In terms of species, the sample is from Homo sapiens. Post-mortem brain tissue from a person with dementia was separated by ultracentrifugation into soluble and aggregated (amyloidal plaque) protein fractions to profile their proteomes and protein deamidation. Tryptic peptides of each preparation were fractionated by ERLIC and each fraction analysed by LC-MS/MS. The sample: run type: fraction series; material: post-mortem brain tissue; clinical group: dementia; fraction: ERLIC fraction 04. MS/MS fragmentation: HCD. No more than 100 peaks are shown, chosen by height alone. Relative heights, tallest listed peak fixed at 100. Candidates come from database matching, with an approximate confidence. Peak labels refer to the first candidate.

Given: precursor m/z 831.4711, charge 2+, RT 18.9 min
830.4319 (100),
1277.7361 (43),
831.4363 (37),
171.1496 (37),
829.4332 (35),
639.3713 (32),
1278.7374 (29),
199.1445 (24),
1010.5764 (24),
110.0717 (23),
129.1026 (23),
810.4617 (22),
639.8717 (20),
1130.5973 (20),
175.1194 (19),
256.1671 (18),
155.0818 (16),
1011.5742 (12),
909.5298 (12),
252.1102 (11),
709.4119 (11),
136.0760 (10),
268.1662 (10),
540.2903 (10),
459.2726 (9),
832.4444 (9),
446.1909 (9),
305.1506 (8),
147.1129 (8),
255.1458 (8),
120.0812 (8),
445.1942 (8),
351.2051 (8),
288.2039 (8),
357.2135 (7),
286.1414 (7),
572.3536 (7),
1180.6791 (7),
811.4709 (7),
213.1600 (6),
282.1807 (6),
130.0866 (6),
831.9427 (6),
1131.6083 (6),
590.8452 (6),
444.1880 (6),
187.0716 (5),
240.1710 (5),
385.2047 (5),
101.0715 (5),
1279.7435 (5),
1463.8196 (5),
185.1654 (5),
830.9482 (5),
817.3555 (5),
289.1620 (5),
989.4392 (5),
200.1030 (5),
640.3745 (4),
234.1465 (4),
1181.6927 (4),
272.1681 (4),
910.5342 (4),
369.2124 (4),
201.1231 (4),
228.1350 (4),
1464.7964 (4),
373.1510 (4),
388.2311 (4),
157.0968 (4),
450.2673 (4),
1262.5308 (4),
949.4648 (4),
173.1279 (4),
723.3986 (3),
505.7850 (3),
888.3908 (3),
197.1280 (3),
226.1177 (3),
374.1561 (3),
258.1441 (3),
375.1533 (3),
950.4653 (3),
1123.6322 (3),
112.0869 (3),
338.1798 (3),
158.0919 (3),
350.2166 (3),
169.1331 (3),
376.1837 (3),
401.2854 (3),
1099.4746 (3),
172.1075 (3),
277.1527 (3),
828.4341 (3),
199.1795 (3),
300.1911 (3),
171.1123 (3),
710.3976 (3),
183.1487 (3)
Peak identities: 110.07 imm H; 112.09 imm R-NH3; 129.10 internal VG-CO; 155.08 internal PG; 157.10 internal VG; 158.09 y1-NH3; 171.11 internal GI; 171.15 a2; 173.13 internal TV-CO; 175.12 y1; 187.07 internal GE; 199.14 b2; 201.12 internal TV; 256.17 b3; 268.17 internal PGI; 286.14 internal VGE; 289.16 y2; 357.21 a4; 369.21 internal PGIT; 385.20 b4; 388.23 y3; 459.27 y4; 572.35 y5; 590.85 y11²⁺; 639.37 y12²⁺; 639.87 y12²⁺+i; 640.37 y12²⁺+2i; 709.41 y6; 723.40 y14-H2O²⁺; 810.46 y7; 811.47 y7+i; 909.53 y8; 910.53 y8+i; 1010.58 y9; 1011.57 y9+i; 1180.68 y11; 1181.69 y11+i; 1277.74 y12; 1278.74 y12+i; 1279.74 y12+2i
First choice: VVGEPGITVTHLAVNR (0.99)
Modified residues: none | Molecular formula: C73H124N22O22 | Monoisotopic mass: 1660.9261 Da | Precursor error: +1.0 ppm | Matched intensity: 51% | Organism: Homo sapiens